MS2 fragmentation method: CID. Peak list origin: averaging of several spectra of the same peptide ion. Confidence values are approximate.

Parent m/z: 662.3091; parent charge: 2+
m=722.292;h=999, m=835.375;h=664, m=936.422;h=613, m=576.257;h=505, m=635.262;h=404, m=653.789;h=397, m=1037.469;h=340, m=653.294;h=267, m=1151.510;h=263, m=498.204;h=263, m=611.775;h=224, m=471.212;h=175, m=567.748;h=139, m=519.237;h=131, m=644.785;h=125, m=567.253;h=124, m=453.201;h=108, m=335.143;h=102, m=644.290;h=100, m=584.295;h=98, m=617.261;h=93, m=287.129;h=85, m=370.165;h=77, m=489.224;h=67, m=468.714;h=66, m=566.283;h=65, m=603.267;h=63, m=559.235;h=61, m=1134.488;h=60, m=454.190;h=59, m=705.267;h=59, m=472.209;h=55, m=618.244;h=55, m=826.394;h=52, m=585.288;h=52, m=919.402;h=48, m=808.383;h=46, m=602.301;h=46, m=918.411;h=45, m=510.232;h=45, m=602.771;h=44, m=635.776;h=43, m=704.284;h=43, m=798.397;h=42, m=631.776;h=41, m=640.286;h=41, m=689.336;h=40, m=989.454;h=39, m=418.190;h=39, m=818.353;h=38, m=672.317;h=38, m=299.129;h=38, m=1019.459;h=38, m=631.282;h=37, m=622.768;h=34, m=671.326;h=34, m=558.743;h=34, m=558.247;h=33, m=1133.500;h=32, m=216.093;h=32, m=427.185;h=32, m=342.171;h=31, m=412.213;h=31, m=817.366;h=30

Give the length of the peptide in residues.
A total of 11 residues.

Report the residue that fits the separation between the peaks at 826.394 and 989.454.
The spacing of 163.060 matches tyrosine (Y), whose residue mass is 163.063.

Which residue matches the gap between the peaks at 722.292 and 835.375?
The difference is 113.083, which corresponds to leucine or isoleucine (L/I), residue mass 113.084.

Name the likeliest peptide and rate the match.
TANTTLSHYC[Carbamidomethyl]R - 0.99

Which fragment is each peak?
216.093 is NT internal; 287.129 is b3; 335.143 is y2; 370.165 is b4-H2O; 418.190 is y6(2+); 468.714 is y7(2+); 471.212 is b5-H2O; 472.209 is b5-H2O 13C; 489.224 is b5; 498.204 is y3; 510.232 is y8-H2O(2+); 519.237 is y8(2+); 567.253 is y9-H2O(2+); 567.748 is y9-NH3(2+); 576.257 is y9(2+); 584.295 is b6-H2O; 585.288 is b6-H2O 13C; 602.301 is b6; 602.771 is y10-H2O(2+); 603.267 is y10-NH3(2+); 611.775 is y10(2+); 617.261 is y4-H2O; 635.262 is y4; 653.294 is precursor-H2O(2+); 653.789 is precursor-NH3(2+); 671.326 is b7-H2O; 689.336 is b7; 704.284 is y5-H2O; 705.267 is y5-NH3; 722.292 is y5; 798.397 is a8; 808.383 is b8-H2O; 817.366 is y6-H2O; 818.353 is y6-NH3; 826.394 is b8; 835.375 is y6; 918.411 is y7-H2O; 919.402 is y7-NH3; 936.422 is y7; 989.454 is b9; 1019.459 is y8-H2O; 1037.469 is y8; 1133.500 is y9-H2O; 1134.488 is y9-NH3; 1151.510 is y9

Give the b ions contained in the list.
b3, b5, b6, b7, b8 and b9.

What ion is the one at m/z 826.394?
That peak, m/z 826.394, is b8: the first 8 residues (TANTTLSH), charge 1+.